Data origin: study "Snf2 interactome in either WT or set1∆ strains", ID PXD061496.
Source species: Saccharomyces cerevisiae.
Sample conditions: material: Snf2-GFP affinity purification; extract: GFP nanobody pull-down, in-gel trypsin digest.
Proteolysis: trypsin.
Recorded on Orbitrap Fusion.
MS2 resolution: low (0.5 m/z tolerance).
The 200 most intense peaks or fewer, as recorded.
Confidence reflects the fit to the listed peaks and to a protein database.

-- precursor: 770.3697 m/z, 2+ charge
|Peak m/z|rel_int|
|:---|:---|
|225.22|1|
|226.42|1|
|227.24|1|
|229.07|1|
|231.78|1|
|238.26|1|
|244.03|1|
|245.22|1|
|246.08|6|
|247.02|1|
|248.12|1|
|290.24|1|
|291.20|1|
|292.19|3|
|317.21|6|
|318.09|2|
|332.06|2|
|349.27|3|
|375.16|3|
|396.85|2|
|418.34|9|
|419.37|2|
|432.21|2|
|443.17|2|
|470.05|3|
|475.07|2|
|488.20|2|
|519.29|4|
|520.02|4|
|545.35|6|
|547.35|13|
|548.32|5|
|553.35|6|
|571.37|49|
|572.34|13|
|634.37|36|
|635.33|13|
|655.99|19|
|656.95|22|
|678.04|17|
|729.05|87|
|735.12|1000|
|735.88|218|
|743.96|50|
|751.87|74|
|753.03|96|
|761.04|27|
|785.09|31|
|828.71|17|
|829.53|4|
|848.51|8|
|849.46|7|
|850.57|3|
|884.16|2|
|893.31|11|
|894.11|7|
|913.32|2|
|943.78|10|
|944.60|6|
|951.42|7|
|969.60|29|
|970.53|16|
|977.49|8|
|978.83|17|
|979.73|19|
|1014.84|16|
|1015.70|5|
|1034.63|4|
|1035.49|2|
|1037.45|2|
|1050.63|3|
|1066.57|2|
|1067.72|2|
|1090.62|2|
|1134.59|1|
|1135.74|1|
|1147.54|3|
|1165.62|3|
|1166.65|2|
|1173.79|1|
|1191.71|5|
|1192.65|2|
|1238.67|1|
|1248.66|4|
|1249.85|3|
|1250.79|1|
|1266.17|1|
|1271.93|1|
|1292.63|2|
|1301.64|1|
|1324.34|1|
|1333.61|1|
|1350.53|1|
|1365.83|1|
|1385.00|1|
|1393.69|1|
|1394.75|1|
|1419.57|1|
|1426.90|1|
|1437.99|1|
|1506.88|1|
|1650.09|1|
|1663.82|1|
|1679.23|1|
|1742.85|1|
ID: unassigned
Precursor neutral mass: 1538.725 Da